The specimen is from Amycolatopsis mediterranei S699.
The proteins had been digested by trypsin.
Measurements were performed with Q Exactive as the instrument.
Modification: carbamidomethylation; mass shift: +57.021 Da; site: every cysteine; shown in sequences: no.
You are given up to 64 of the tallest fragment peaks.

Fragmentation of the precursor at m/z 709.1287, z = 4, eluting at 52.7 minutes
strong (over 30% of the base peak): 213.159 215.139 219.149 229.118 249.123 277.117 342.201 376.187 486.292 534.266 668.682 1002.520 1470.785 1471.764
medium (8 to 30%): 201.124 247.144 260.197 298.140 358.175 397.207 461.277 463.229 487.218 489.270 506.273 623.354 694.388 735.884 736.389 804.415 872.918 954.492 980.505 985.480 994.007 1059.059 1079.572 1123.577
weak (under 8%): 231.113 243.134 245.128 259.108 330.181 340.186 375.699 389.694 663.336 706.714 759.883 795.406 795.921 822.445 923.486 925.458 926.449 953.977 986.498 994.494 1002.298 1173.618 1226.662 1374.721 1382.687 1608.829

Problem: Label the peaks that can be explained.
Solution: 201.124 int. VE-CO; 213.159 b(2); 215.139 int. EL-CO; 219.149 int. FV-CO; 229.118 int. VE; 243.134 int. EL; 245.128 int. PF; 247.144 int. FV; 249.123 int. EF-CO; 259.108 int. EF-H2O; 260.197 y(2); 277.117 int. EF; 298.140 int. PAE; 340.186 int. ELP; 342.201 b(3); 358.175 int. VEF-H2O; 376.187 int. VEF; 397.207 int. PAEV; 461.277 a(4); 463.229 int. EVHP; 486.292 y(4); 489.270 b(4); 534.266 int. PAEVH; 623.354 y(5); 668.682 y(18)³⁺; 694.388 y(6); 735.884 y(13)²⁺; 736.389 y(13)²⁺ isotope; 795.406 b(14)-H2O²⁺; 804.415 b(14)²⁺; 822.445 y(7); 923.486 y(8); 953.977 y(17)²⁺; 980.505 y(9); 994.007 y(18)-NH3²⁺; 1002.520 y(18)²⁺; 1059.059 y(19)²⁺; 1079.572 y(10); 1123.577 y(20)²⁺; 1226.662 b(11); 1470.785 y(13)

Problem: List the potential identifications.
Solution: LVEFVELPAEVHPFFVGTQAHPELK (confidence 99%)

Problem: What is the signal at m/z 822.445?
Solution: m/z 822.445 is labelled y(7), which refers to the last 7 residues (QAHPELK), charge 1+.